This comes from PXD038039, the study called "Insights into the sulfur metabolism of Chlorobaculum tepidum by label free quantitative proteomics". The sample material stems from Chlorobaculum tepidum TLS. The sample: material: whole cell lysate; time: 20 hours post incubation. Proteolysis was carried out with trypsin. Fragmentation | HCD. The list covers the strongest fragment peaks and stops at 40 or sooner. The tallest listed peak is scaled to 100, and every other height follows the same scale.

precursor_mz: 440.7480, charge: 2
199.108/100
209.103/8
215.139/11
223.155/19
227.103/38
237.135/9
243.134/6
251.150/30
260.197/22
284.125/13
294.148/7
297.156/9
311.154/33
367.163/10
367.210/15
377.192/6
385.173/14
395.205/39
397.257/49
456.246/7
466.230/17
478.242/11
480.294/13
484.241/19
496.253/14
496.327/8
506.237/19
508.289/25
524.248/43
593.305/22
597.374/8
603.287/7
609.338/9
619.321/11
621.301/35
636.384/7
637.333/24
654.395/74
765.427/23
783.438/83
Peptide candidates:
#1 PEGTVHIK (0.99)
PTMs: none
Elemental formula: C39H65N11O12
Calculated mass: 879.4814 Da
Precursor mass error: +0.0 ppm
Intensity explained: 75%
Protein: Small ribosomal subunit protein uS11 (rpsK, Q8KAJ6)
Taxon: Chlorobaculum tepidum
Order not fixed by the main ion series: I7-K8
Annotated peaks:
199.108/100 a2
209.103/8 ?
215.139/11 ?
223.155/19 int(HI-CO)
227.103/38 b2
237.135/9 int(VH)
243.134/6 ?
251.150/30 int(HI)
260.197/22 y2
284.125/13 b3
294.148/7 ?
297.156/9 ?
311.154/33 b6++
367.163/10 b4-H2O
367.210/15 ?
377.192/6 ?
385.173/14 b4
395.205/39 int(GTVH)
397.257/49 y3
456.246/7 a5
466.230/17 b5-H2O
478.242/11 ?
480.294/13 ?
484.241/19 b5
496.253/14 ?
496.327/8 y4
506.237/19 ?
508.289/25 ?
524.248/43 ?
593.305/22 a6
597.374/8 y5
603.287/7 b6-H2O
609.338/9 ?
619.321/11 ?
621.301/35 b6
636.384/7 y6-H2O
637.333/24 ?
654.395/74 y6
765.427/23 y7-H2O
783.438/83 y7